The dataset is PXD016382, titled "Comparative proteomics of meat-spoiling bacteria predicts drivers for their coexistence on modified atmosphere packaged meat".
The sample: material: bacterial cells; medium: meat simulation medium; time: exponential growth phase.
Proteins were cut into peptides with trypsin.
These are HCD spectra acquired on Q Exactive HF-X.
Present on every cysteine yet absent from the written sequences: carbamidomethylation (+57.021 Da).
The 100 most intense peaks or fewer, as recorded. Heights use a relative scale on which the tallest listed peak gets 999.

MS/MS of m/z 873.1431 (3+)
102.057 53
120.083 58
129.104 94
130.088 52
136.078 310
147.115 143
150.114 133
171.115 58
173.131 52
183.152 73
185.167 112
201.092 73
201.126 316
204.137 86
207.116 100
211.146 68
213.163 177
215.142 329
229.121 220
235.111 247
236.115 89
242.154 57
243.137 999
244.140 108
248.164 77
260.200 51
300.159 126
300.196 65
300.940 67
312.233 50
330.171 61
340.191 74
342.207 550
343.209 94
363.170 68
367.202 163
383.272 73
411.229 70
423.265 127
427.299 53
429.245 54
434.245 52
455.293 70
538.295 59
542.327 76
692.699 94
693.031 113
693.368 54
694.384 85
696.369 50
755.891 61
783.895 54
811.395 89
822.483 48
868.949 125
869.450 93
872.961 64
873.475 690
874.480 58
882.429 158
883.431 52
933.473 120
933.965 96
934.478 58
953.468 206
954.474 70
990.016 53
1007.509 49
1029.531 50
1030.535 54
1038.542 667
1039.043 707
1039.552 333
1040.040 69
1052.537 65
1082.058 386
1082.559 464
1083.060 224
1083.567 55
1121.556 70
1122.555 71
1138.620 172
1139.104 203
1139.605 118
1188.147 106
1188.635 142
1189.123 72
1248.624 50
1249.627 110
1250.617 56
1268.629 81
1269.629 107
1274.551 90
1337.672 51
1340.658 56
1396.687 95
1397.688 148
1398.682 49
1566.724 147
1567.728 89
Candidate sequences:
#1 LEVLSPIEGITQEEQEKGVDYIK [90%]
PTMs: none
Monoisotopic mass: 2616.3534 Da
Explained intensity: 58%
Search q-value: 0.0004
Organism: Carnobacterium maltaromaticum
Precursor neutral mass: 2616.407 Da
Fragment ions:
* 102.057 = imm. E
* 129.104 = y1-H2O
* 130.088 = y1-NH3
* 136.078 = imm. Y
* 147.115 = y1
* 171.115 = internal-GI
* 173.131 = internal-LS-CO
* 183.152 = internal-PI-CO
* 185.167 = internal-VL-CO
* 201.126 = internal-LS
* 211.146 = internal-PI
* 213.163 = internal-VL
* 215.142 = a2
* 229.121 = internal-EV
* 243.137 = b2
* 244.140 = b2 M+1
* 260.200 = y2
* 300.159 = internal-IEG
* 300.196 = internal-VLS
* 340.191 = internal-PIE
* 342.207 = b3
* 343.209 = b3 M+1
* 423.265 = y3
* 427.299 = a4
* 455.293 = b4
* 538.295 = y4
* 542.327 = b5
* 694.384 = y6
* 783.895 = y13++
* 822.483 = y7
* 868.949 = y15++
* 869.450 = y15++ M+1
* 933.473 = y16++
* 990.016 = y17++
* 1029.531 = y18-H2O++
* 1038.542 = y18++
* 1039.043 = y18++ M+1
* 1039.552 = y18++ M+2
* 1082.058 = y19++
* 1082.559 = y19++ M+1
* 1083.060 = y19++ M+2
* 1083.567 = y19++ M+3
* 1337.672 = y11